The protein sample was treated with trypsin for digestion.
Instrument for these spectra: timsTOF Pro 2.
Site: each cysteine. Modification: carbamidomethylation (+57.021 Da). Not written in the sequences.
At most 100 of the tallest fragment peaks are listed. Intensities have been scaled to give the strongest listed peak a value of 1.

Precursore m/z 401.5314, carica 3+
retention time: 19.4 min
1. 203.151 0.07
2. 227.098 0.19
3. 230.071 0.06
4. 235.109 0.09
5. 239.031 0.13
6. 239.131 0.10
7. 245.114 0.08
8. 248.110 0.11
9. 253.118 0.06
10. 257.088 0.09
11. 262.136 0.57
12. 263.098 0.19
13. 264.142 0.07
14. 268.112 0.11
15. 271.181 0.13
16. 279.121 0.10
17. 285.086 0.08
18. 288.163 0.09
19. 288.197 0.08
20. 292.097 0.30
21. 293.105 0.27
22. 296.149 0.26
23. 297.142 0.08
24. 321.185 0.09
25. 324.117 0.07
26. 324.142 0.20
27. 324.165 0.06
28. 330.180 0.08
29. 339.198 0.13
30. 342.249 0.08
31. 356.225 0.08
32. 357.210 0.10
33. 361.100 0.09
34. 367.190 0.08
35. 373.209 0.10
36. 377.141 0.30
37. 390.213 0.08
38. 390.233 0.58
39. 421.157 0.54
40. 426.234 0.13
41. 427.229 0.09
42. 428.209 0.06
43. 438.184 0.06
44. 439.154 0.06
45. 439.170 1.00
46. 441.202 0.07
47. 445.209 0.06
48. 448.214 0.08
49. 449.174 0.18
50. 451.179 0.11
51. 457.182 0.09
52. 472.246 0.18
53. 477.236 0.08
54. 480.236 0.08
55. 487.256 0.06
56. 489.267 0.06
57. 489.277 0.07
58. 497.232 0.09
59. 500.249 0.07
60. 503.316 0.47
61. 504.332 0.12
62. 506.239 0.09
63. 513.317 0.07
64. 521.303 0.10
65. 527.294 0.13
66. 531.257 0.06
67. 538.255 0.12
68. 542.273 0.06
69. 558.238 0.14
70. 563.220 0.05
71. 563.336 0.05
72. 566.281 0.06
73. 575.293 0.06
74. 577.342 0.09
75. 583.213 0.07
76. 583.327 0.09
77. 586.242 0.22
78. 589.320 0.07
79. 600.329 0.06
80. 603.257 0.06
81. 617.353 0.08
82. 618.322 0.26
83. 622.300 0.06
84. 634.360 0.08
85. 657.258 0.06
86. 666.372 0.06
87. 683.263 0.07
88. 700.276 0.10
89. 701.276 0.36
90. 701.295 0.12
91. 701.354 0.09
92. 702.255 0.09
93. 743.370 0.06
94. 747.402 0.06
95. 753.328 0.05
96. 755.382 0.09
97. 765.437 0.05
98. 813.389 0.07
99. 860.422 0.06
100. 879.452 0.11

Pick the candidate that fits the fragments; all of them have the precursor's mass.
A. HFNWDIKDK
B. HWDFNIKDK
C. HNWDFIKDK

(B)

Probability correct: 0.99
Matched peaks:
b3	439.170
y3	390.233
y2	262.136
b3-18	421.157
y4	503.316
internal DFN	377.141
a2	296.149
b4	586.242
b2	324.142
y7	879.452
y3-17	373.209
b5	700.276
internal IKD	357.210
internal NIK	356.225
y5	617.353
y2-17	245.114
b5-17	683.263
y5-17	600.329
y6-17	747.402
internal WDFN	563.220